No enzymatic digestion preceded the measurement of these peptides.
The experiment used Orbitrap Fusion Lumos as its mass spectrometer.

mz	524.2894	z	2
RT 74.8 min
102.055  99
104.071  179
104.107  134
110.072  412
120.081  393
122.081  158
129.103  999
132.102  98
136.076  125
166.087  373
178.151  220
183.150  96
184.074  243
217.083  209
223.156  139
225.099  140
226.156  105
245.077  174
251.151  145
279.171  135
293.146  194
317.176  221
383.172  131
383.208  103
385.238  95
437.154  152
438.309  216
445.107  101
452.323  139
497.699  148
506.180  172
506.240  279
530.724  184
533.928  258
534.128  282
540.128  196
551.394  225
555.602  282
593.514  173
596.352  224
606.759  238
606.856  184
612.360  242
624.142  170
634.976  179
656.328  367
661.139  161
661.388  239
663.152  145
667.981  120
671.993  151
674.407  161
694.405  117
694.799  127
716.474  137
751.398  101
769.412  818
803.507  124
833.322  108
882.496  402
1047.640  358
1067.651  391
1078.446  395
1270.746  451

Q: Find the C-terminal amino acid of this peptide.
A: F (phenylalanine).

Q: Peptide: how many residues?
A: Its length is 9 residues.

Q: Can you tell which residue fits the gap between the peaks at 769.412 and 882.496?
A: The residue mass of leucine or isoleucine (L/I) is 113.084, which matches the gap of 113.084.

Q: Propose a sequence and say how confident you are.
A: DESPKVILF
Confidence: 99%

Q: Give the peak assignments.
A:
b7 769.412
b8 882.496
Imm-F 120.081
y1 166.087
b6 656.328
internal-PKVIL 551.394
internal-PKVI 438.309
a2 217.083
b2 245.077
y6 716.474
y2 279.171
y7 803.507
b7-H2O 751.398
Imm-E 102.055

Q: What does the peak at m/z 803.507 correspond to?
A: At m/z 803.507 the ion is y7, which denotes the last 7 residues (SPKVILF), charge 1+.

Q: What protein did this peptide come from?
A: Jouberin (AHI1, Q8N157), residues 438 to 446.